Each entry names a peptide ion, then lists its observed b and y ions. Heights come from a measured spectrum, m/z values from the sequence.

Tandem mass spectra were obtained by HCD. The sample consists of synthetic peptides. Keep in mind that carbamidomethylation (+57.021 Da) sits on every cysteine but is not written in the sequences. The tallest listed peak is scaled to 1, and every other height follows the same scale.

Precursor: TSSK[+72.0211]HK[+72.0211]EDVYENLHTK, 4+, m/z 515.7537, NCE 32
147.1128; 0.452 "y1"
189.0870; 0.399 "b2"
193.1133; 0.148 "y3^2+"
248.1605; 0.650 "y2"
249.6554; 0.041 "y4^2+"
276.1190; 0.096 "b3"
371.1981; 0.336 "y6^2+"
385.2194; 0.439 "y3"
407.2087; 0.124 "b6^2+"
452.7298; 0.339 "y7^2+"
471.7300; 0.151 "b7^2+"
498.3035; 0.447 "y4"
502.2640; 0.094 "y8^2+"
529.2435; 0.559 "b8^2+"
578.7776; 0.028 "b9^2+"
612.3464; 0.667 "y5"
624.6426; 0.127 "y14^3+"
653.6533; 0.056 "y15^3+"
660.3093; 0.086 "b10^2+"
724.3568; 0.255 "y11^2+"
741.3890; 1.000 "y6"
792.8863; 0.053 "y12^2+"
813.4101; 0.011 "b6"
838.3941; 0.032 "b13^2+"
892.9443; 0.070 "y13^2+"
904.4523; 0.837 "y7"
942.4527; 0.038 "b7"
957.4474; 0.022 "b15^2+"
1003.5208; 0.076 "y8"
1118.5476; 0.033 "y9"
1156.5481; 0.087 "b9"

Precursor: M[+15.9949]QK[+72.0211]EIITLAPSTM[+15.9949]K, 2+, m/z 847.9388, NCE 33
147.1128; 0.042 "y1"
276.1013; 0.031 "b2"
294.1482; 0.096 "y2"
395.1959; 0.115 "y3"
476.2173; 0.054 "b3"
482.2279; 0.074 "y4"
579.2807; 1.000 "y5"
605.2599; 0.107 "b4"
650.3178; 0.441 "y6"
718.3440; 0.059 "b5"
763.4019; 0.143 "y7"

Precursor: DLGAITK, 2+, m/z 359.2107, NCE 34
147.1128; 1.000 "y1"
229.1183; 0.680 "b2"
248.1605; 0.233 "y2"
286.1397; 0.278 "b3"
361.2445; 0.404 "y3"

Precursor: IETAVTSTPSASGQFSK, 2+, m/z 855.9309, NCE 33
147.1128; 0.034 "y1"
234.1448; 0.063 "y2"
243.1339; 0.389 "b2"
344.1816; 0.203 "b3"
381.2133; 0.100 "y3"
415.2187; 0.147 "b4"
454.7273; 0.022 "y9^2+"
509.2718; 0.047 "y4"
514.2871; 0.068 "b5"
566.2933; 0.158 "y5"
615.3348; 0.020 "b6"
653.3253; 0.209 "y6"
724.3624; 0.302 "y7"
811.3945; 0.075 "y8"
908.4472; 1.000 "y9"
1009.4949; 0.235 "y10"
1096.5270; 0.342 "y11"
1197.5746; 0.636 "y12"
1296.6431; 0.173 "y13"
1367.6802; 0.059 "y14"
1468.7278; 0.051 "y15"